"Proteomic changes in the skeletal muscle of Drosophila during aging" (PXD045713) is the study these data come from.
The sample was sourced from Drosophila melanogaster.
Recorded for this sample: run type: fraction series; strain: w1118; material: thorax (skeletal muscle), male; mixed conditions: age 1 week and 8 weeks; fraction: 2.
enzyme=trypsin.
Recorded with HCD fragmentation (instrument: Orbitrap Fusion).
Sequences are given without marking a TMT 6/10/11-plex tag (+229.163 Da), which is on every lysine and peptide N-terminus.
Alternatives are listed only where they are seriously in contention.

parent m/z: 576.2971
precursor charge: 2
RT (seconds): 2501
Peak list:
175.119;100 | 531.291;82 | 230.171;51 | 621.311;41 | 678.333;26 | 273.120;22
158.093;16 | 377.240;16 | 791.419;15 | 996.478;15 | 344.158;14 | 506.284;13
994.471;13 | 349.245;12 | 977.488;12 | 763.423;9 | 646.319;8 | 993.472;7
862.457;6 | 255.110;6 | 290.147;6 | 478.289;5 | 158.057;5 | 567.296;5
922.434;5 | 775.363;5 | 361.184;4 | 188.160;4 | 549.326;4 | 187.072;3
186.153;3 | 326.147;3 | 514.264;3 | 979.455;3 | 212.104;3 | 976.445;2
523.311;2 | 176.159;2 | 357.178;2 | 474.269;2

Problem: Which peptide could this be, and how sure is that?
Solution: FEDGLADR
Chance of being right: 0.99

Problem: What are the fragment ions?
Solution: y1-NH3 at 158.093 | y1 at 175.119 | internal-AD at 187.072 | intact tag at 230.171 | y2-NH3 at 273.120 | y2 at 290.147 | y3-NH3 at 344.158 | a1 at 349.245 | internal-DGLA at 357.178 | y3 at 361.184 | b1 at 377.240 | y4 at 474.269 | a2 at 478.289 | b2 at 506.284 | y5-NH3 at 514.264 | y5 at 531.291 | precursor-H2O^2 at 567.296 | b3 at 621.311 | y6 at 646.319 | b4 at 678.333 | a5 at 763.423 | y7 at 775.363 | b5 at 791.419 | b6 at 862.457 | b7 at 977.488

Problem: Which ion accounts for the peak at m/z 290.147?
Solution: The annotation at m/z 290.147 is y2, which stands for the last 2 residues (DR), charge 1+.

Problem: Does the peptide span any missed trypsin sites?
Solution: It has none.